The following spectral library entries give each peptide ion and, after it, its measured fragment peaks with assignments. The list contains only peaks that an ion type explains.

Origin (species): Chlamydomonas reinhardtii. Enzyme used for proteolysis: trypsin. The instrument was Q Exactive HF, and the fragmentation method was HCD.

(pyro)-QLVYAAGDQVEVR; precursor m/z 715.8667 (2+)
158.092; 6 = y1-NH3 | 175.119; 47 = y1 | 200.103; 11 = internal AAG | 207.112; 14 = b2-H2O | 235.107; 11 = internal YA
274.186; 28 = y2 | 296.196; 11 = a3 | 324.191; 34 = b3 | 403.228; 12 = y3 | 459.261; 16 = a4
487.253; 37 = b4 | 502.294; 6 = y4 | 558.292; 20 = b5 | 745.382; 11 = y6 | 784.397; 8 = y7-H2O
802.403; 81 = y7 | 873.441; 100 = y8 | 944.478; 67 = y9 | 1107.543; 17 = y10
Chance of being right: 0.99

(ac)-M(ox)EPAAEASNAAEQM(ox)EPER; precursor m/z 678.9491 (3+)
175.119; 27 = y1 | 190.053; 100 = b1 | 240.133; 19 = internal PAA | 255.096; 20 = b2-CH4SO | 272.123; 12 = internal AAE
369.175; 17 = internal EPAA | 401.213; 41 = y3 | 494.219; 18 = b5-CH4SO | 530.255; 21 = y4 | 677.293; 20 = y5
805.343; 23 = y6 | 870.392; 18 = y7-CH4SO | 934.388; 27 = y7 | 941.423; 15 = y8-CH4SO | 1005.433; 30 = y8
1213.535; 11 = y11-CH4SO | 1277.528; 10 = y11
Chance of being right: 0.99

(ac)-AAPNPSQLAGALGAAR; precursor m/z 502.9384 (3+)
175.118; 21 = y1 | 185.093; 13 = b2 | 212.102; 29 = internal PN | 242.149; 18 = internal QL | 246.156; 10 = y2
313.151; 14 = internal PSQ | 374.214; 87 = y4 | 487.298; 39 = y5 | 524.245; 33 = internal PNPSQ | 558.337; 11 = y6
615.356; 100 = y7 | 637.328; 23 = internal PNPSQL | 686.393; 53 = y8 | 799.477; 19 = y9 | 1111.622; 14 = y12
Chance of being right: 0.99